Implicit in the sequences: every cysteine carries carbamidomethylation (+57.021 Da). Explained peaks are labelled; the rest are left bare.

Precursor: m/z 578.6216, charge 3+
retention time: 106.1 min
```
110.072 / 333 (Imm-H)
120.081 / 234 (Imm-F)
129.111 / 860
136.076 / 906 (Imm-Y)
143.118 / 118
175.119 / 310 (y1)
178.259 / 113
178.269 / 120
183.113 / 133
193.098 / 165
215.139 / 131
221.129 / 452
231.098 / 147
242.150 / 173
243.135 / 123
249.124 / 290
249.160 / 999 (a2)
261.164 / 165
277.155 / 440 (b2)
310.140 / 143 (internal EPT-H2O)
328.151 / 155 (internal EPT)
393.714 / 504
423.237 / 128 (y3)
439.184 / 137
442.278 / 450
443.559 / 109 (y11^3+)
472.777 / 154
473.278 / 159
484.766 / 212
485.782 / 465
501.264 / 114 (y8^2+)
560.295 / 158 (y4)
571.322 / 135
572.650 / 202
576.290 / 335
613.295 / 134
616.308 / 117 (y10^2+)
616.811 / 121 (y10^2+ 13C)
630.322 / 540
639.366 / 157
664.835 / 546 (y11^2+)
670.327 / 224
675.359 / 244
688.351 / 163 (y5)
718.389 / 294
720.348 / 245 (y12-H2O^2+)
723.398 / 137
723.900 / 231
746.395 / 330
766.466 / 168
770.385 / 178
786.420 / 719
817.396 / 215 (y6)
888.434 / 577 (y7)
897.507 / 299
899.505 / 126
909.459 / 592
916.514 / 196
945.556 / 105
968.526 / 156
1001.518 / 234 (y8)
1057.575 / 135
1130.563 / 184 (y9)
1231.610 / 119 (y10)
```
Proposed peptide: YLEPTEIAEQHFTR
Estimated confidence: firm
Molecular formula: C78H116N20O25
Calculated monoisotopic mass: 1732.8420 Da
Precursor error: +0.5 ppm
Bond coverage: 11 of 13
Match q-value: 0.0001
Source protein: Hypothetical conserved protein (RHE_CH02955, Q2K614)
Residues: 112-125
Measured neutral mass: 1732.843 Da

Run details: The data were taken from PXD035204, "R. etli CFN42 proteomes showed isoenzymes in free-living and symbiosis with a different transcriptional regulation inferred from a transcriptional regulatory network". The sample derives from Rhizobium etli CFN 42. Conditions of this sample: strain: CFN42; material: free-living cells; setting: free-living culture; time: 6 h growth; medium: minimal medium with ammonium chloride and succinate. Proteolysis was carried out with trypsin. Acquisition: HCD on LTQ.